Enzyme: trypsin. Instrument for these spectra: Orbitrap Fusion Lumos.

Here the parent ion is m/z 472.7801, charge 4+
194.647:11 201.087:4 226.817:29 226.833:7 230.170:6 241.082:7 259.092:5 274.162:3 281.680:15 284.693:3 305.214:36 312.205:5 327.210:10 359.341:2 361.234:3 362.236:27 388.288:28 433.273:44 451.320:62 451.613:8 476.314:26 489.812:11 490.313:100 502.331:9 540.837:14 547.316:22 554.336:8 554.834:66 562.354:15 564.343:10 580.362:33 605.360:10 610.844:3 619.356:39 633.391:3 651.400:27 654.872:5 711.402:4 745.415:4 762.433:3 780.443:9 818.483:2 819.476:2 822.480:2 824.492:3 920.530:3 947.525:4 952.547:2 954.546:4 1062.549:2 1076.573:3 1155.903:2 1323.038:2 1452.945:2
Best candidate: (tmtpro)-GANK(tmtpro)EEAEK(tmtpro) (0.99)
Modifications: a TMTpro tag on the N-terminus, a TMTpro tag on K4 and a TMTpro tag on K9 | Elemental formula: C63[13C]21H141N15[15N]6O26 | Mass error: +1.6 ppm | Explained intensity: 68% | Precursor neutral mass: 1887.091 Da
Fragment annotation: y1 at 451.320 | y2 at 580.362 | y3 at 651.400 | y4 at 780.443 | b1 at 362.236 | b2 at 433.273 | b3 at 547.316 | b4^2+ at 490.313 | b5^2+ at 554.834 | b6^2+ at 619.356 | b7^2+ at 654.872 | y2-H2O at 562.354 | y2-H2O^2+ at 281.680 | y3-H2O at 633.391 | y4-H2O at 762.433 | b6-NH3^2+ at 610.844 | int(EA) at 201.087 | int(EE-H2O) at 241.082 | int(EE) at 259.092 | intact tag at 305.214